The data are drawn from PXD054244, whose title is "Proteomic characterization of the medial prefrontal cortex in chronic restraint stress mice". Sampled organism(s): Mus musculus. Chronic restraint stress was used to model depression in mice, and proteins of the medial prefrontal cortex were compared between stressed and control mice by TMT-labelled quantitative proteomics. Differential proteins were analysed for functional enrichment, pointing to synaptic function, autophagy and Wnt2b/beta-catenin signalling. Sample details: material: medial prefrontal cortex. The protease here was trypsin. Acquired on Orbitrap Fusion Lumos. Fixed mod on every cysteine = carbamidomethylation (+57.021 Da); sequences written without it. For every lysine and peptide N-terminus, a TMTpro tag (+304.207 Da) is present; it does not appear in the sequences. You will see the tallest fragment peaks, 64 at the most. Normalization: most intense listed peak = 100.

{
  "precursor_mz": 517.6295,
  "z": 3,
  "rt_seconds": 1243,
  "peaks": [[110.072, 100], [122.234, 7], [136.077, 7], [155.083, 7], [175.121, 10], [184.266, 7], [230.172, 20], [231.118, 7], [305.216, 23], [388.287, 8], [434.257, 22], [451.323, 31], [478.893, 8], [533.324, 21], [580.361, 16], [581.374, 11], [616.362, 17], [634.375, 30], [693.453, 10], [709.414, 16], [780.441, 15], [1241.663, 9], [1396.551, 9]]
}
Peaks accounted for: 451.32 -> y1 +K, 580.36 -> y2 +E, 709.41 -> y3 +E, 780.44 -> y4 +A, 434.26 -> b1 +E, 533.32 -> b2 +V, 634.38 -> b3 +T, 616.36 -> b3-H2O, 110.07 -> Imm-H, 305.22 -> intact tag
Best match: EVTHAEEK
Estimated confidence: very high, 99%
Matched intensity: 71%
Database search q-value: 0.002
Measured neutral mass: 1549.867 Da
Residues the ladder does not order: none